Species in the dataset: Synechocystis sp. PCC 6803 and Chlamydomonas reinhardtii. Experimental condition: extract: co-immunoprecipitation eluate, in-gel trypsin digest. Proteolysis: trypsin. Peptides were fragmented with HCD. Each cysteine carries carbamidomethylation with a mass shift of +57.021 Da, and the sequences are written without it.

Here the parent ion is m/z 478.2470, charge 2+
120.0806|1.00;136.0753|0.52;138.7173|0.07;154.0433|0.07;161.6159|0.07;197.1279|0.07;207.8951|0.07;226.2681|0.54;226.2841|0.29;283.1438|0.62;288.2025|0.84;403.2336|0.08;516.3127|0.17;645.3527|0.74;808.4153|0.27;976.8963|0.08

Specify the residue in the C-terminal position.
Arginine, symbol R.

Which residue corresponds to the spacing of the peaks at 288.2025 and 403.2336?
The peaks are 115.0311 apart, matching aspartate (D) with residue mass 115.0269.

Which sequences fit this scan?
FYEIDLR
Confidence: 0.99

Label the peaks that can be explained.
y2 at 288.2025, y3 at 403.2336, y4 at 516.3127, y5 at 645.3527, y6 at 808.4153, a2 at 283.1438, imm F at 120.0806, imm Y at 136.0753

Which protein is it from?
U2A'/phosphoprotein 32 family A C-terminal domain-containing protein (CHLRE_16g679600v5, A0A2K3CV63, Chlamydomonas reinhardtii), residues 35 to 41.

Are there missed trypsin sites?
No missed cleavages.